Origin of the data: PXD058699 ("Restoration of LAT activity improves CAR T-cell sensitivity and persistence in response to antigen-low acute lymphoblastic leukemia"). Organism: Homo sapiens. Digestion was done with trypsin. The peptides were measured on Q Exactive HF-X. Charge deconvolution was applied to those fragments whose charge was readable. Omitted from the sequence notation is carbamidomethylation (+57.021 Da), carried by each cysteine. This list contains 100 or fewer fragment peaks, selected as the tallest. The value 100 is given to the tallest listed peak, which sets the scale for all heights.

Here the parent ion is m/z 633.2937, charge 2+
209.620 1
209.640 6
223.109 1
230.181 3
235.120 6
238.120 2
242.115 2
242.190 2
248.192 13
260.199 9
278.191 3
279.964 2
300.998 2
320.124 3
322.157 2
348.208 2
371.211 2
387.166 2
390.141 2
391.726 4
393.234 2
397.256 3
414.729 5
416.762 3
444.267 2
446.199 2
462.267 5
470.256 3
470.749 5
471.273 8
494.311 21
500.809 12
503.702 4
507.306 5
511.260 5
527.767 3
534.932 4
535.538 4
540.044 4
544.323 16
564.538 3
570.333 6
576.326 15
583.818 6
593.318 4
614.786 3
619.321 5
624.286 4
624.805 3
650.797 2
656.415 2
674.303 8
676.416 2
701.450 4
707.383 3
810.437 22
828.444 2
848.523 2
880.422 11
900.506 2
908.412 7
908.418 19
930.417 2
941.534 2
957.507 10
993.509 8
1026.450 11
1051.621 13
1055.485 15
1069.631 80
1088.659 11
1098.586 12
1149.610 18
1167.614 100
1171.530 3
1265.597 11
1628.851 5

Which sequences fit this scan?
S[Phospho]PARIS[Phospho]PHIK
Confidence: confident
Alternatives: none

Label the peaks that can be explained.
b3-H3PO4 238.12
y2-H2O 242.19
y2 260.20
y5-H2O++ 322.16
y3 397.26
y7-H3PO4++ 416.76
y4 494.31
y9-H3PO4++ 500.81
b8++ 503.70
b5-H3PO4 507.31
b9-H3PO4++ 511.26
prec-H2O++ 624.29
b6-H3PO4 674.30
y6-H3PO4 676.42
b8-H3PO4 908.41
y9 1098.59